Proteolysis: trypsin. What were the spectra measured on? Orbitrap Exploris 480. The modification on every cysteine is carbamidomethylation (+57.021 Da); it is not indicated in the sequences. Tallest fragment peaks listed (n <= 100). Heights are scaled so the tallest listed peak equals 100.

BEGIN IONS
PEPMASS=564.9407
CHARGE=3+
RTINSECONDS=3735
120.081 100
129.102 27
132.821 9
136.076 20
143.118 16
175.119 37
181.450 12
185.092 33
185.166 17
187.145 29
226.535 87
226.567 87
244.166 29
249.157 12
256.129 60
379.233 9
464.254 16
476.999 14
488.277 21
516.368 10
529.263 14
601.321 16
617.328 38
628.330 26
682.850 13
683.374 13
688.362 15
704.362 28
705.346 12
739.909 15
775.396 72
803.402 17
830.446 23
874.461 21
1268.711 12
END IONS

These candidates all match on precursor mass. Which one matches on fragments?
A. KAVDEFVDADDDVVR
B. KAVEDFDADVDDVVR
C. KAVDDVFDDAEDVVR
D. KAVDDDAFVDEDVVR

Option C, KAVDDVFDDAEDVVR.

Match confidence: confident
Interpreted peaks: F immonium at 120.081, y1 at 175.119, b5-H2O++ at 256.129, y4 at 488.277, b5 at 529.263, y5 at 617.328, b6 at 628.330, y6 at 688.362, b7 at 775.396, y7 at 803.402